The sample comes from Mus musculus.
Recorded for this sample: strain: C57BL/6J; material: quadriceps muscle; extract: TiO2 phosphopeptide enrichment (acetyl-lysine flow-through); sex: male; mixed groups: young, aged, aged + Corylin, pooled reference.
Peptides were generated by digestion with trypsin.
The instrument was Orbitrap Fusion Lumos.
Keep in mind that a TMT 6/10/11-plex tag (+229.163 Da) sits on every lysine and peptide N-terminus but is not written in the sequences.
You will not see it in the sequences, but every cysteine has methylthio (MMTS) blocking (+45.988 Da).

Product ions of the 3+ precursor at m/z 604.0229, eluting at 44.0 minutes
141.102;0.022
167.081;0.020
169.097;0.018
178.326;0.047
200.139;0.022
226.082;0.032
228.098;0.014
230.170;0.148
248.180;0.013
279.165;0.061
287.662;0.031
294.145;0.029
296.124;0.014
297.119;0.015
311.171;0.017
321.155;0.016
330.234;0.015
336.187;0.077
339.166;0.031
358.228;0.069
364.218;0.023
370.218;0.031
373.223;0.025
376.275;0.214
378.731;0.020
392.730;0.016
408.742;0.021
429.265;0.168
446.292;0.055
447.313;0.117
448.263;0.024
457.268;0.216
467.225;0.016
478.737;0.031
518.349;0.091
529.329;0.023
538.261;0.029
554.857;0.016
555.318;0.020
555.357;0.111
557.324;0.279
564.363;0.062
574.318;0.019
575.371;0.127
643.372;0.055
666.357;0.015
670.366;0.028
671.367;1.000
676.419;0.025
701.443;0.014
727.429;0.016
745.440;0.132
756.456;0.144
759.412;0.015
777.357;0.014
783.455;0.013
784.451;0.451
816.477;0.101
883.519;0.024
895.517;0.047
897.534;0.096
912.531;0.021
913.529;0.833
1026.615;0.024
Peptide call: GAAQNIIPAS[Dehydrated]TGAAK - 85%
PTMs: dehydration on S10 | Molecular formula: C74[13C]8H138N20[15N]2O23 | Calculated mass: 1809.0514 Da | Error: -2.5 ppm | Cleavages seen: 13 of 14 | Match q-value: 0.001
Interpreted peaks:
141.102;0.022 "int. PA-CO"
167.081;0.020 "n/a"
169.097;0.018 "int. PA"
178.326;0.047 "n/a"
200.139;0.022 "n/a"
226.082;0.032 "n/a"
228.098;0.014 "int. S[Dehydrated]TG"
230.170;0.148 "cleaved tag"
248.180;0.013 "n/a"
279.165;0.061 "n/a"
287.662;0.031 "n/a"
294.145;0.029 "n/a"
296.124;0.014 "n/a"
297.119;0.015 "n/a"
311.171;0.017 "n/a"
321.155;0.016 "n/a"
330.234;0.015 "a2"
336.187;0.077 "n/a"
339.166;0.031 "int. PAS[Dehydrated]T"
358.228;0.069 "b2"
364.218;0.023 "y6-H2O²⁺"
370.218;0.031 "n/a"
373.223;0.025 "y6²⁺"
376.275;0.214 "y1"
378.731;0.020 "n/a"
392.730;0.016 "n/a"
408.742;0.021 "y7²⁺"
429.265;0.168 "b3"
446.292;0.055 "n/a"
447.313;0.117 "y2"
448.263;0.024 "y8-H2O²⁺"
457.268;0.216 "y8²⁺"
467.225;0.016 "int. PAS[Dehydrated]TGA"
478.737;0.031 "n/a"
518.349;0.091 "y3"
529.329;0.023 "a4"
538.261;0.029 "n/a"
554.857;0.016 "n/a"
555.318;0.020 "n/a"
555.357;0.111 "n/a"
557.324;0.279 "b4"
564.363;0.062 "n/a"
574.318;0.019 "n/a"
575.371;0.127 "y4"
643.372;0.055 "a5"
666.357;0.015 "n/a"
670.366;0.028 "n/a"
671.367;1.000 "b5"
676.419;0.025 "y5"
701.443;0.014 "n/a"
727.429;0.016 "y6-H2O"
745.440;0.132 "y6"
756.456;0.144 "a6"
759.412;0.015 "n/a"
777.357;0.014 "n/a"
783.455;0.013 "n/a"
784.451;0.451 "b6"
816.477;0.101 "y7"
883.519;0.024 "n/a"
895.517;0.047 "y8-H2O"
897.534;0.096 "b7"
912.531;0.021 "n/a"
913.529;0.833 "y8"
1026.615;0.024 "y9"